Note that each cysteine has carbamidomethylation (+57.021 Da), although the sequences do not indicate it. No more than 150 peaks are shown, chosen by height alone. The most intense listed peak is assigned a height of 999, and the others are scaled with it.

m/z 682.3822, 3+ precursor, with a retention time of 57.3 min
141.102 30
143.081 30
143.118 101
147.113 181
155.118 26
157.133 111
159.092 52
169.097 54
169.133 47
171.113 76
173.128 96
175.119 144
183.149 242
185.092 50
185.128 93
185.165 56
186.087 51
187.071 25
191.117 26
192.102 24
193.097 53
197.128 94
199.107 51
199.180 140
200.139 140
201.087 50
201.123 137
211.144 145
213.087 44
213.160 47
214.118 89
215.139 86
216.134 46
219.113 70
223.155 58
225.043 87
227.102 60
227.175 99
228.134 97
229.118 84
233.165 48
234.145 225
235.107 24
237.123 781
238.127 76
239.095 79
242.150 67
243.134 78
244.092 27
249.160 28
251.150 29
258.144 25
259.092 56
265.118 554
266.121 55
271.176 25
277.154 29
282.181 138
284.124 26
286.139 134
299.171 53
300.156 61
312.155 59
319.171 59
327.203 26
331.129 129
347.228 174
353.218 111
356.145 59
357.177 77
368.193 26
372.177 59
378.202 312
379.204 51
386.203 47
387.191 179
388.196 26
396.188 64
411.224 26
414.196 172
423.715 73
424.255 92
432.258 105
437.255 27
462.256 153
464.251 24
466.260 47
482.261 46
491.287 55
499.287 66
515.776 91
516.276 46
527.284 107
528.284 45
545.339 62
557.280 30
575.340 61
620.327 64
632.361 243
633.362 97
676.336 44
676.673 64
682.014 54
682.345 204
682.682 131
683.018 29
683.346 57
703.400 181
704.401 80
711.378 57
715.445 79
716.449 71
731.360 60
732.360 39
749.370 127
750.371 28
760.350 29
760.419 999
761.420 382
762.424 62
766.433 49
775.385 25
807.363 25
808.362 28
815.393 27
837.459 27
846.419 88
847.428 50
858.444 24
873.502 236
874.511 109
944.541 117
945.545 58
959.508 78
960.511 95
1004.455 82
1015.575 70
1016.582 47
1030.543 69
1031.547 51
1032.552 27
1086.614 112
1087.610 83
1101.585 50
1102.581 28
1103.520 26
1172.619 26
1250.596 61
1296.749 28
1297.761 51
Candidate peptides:
1. TYLIEEPIAAAIGAGIDISK, 0.85
Theoretical neutral mass: 2044.1092 Da
Error: +7.6 ppm
Intensity explained: 68%
Bonds covered: 18 of 19
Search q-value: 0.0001
Precursor neutral mass: 2044.125 Da
Order not shown by the fragments: T1-Y2
Assigned peaks: 147.113 = y(1); 234.145 = y(2); 347.228 = y(3); 462.256 = y(4); 575.340 = y(5); 632.361 = y(6); 703.400 = y(7); 760.419 = y(8); 873.502 = y(9); 437.255 = y(9)^2; 944.541 = y(10); 1015.575 = y(11); 1086.614 = y(12); 1296.749 = y(14); 265.118 = b(2); 378.202 = b(3); 491.287 = b(4); 620.327 = b(5); 749.370 = b(6); 846.419 = b(7); 959.508 = b(8); 1030.543 = b(9); 1101.585 = b(10); 1172.619 = b(11); 216.134 = y(2)-H2O; 499.287 = y(11)-H2O^2; 731.360 = b(6)-H2O; 237.123 = a(2); 143.081 = AA internal; 143.118 = IG-CO internal; 157.133 = IA-CO internal; 171.113 = IG internal; 173.128 = IS-CO internal; 183.149 = PI-CO internal; 185.128 = IA internal; 186.087 = GAG internal; 199.107 = EP-CO internal; 199.180 = LI-CO internal; 201.123 = IS internal; 211.144 = PI internal; 214.118 = AAA internal; 215.139 = IE-CO internal; 227.102 = EP internal; 227.175 = LI internal; 229.118 = ID internal; 242.150 = AIG internal; 243.134 = IE internal; 249.160 = YL-CO internal; 259.092 = EE internal; 277.154 = YL internal; 282.181 = PIA internal; 286.139 = GID internal; 299.171 = IGAG internal; 327.203 = IAAA internal; 353.218 = PIAA internal; 356.145 = EEP internal; 357.177 = AGID internal; 372.177 = IEE internal; 411.224 = EPIA internal; 424.255 = PIAAA internal; 238.127 = a(2) 13C; 266.121 = b(2) 13C; 379.204 = b(3) 13C; 633.362 = y(6) 13C; 704.401 = y(7) 13C; 732.360 = b(6)-H2O 13C; 750.371 = b(6) 13C; 761.420 = y(8) 13C; 762.424 = y(8) 13C2; 847.428 = b(7) 13C; 874.511 = y(9) 13C; 945.545 = y(10) 13C; 960.511 = b(8) 13C; 1016.582 = y(11) 13C; 1031.547 = b(9) 13C; 1032.552 = b(9) 13C2; 1087.610 = y(12) 13C; 1102.581 = b(10) 13C

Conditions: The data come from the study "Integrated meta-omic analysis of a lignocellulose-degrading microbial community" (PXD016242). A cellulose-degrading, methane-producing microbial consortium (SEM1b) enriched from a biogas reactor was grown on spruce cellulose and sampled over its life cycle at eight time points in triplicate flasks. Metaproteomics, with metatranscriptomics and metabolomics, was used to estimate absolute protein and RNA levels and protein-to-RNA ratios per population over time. Sample conditions: organism: SEM1b microbial consortium (Ruminiclostridium thermocellum, Coprothermobacter proteolyticus, Methanothermobacter thermautotrophicus and others); material: cells from culture; medium: spruce cellulose medium; time: 13 h. The proteins were cleaved with trypsin. Acquisition details: instrument Q Exactive, fragmentation HCD.